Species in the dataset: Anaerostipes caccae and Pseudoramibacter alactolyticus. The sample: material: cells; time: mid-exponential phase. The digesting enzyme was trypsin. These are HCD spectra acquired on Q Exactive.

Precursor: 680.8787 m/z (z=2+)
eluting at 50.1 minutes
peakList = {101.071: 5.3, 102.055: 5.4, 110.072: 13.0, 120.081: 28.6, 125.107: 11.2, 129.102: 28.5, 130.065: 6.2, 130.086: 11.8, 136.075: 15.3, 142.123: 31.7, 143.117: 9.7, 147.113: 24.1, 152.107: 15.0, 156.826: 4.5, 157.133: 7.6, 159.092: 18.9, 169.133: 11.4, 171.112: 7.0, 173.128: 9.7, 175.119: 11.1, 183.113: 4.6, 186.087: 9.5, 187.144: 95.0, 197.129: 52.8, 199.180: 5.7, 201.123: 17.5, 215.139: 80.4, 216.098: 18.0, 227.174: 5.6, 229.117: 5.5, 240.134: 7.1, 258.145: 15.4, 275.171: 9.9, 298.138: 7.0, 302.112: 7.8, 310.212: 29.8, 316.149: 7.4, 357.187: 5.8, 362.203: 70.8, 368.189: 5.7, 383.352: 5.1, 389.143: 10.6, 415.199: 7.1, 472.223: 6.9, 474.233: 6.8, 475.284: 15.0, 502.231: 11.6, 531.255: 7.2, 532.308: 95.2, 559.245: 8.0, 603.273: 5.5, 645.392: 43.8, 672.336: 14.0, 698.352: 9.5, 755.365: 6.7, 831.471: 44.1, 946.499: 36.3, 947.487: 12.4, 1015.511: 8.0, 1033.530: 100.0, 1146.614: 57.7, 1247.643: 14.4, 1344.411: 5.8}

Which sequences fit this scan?
LTLSDWIGISQK (confidence 99%)

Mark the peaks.
101.071 immonium Q
129.102 y1-H2O
130.086 y1-NH3
143.117 internal IG-CO
147.113 y1
159.092 immonium W
171.112 internal IG
173.128 internal LS-CO
183.113 internal LS-H2O
187.144 a2
197.129 b2-H2O
201.123 internal LS
215.139 b2
216.098 internal SQ
258.145 y2-NH3
275.171 y2
298.138 internal LSD-H2O
302.112 internal DW
310.212 b3-H2O
316.149 internal LSD
362.203 y3
389.143 internal SDW
415.199 internal DWI
475.284 y4
502.231 internal LSDW
532.308 y5
645.392 y6
698.352 b6-H2O
831.471 y7
946.499 y8
1015.511 y9-H2O
1033.530 y9
1146.614 y10

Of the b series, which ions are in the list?
b2.